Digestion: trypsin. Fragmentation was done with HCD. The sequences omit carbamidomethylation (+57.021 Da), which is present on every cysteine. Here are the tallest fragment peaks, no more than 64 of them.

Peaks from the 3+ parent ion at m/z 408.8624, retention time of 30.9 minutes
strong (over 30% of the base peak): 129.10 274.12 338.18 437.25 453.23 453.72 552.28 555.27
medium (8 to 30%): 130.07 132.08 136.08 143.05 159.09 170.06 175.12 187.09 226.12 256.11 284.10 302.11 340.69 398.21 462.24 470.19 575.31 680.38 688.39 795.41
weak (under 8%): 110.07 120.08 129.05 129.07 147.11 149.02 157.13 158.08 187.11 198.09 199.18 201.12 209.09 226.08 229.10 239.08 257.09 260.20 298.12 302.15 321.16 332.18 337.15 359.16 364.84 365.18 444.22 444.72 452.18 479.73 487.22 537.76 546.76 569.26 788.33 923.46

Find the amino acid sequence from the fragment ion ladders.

Precursor neutral mass is 1223.565 Da (m/z 408.8624, charge state 3+).

y fragments, read from the C-terminus, starting with one water and one proton (19.018):
y1 175.12: +156.10 = R
y2 338.18: +163.06 = Y
y3 437.25: +99.07 = V
y4 552.28: +115.03 = D
y5 680.38: +128.10 = K
y6 795.41: +115.03 = D
y7 923.46: +128.05 = Q
Taking the last y ion from MH+ leaves 301.11 = possibly D + W

What the steps support is <301.11>QDKDVYR; they leave the rest open.

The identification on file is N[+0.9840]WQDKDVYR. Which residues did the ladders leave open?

N[+0.9840]W weighs 301.106, for the gap of 301.11.
Total: 1223.557 Da calculated, 1223.565 Da from the precursor.

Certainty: very high, 99%
Matched peaks: [(136.08, "immonium Y"), (159.09, "immonium W"), (175.12, "y1"), (274.12, "a2"), (284.10, "b2-H2O"), (302.11, "b2"), (321.16, "y2-NH3"), (332.18, "y5-NH3++"), (337.15, "b5++"), (338.18, "y2"), (340.69, "y5++"), (398.21, "y6++"), (437.25, "y3"), (453.23, "y7-H2O++"), (453.72, "y7-NH3++"), (462.24, "y7++"), (546.76, "y8-NH3++"), (552.28, "y4"), (555.27, "y8++"), (680.38, "y5"), (795.41, "y6"), (923.46, "y7")]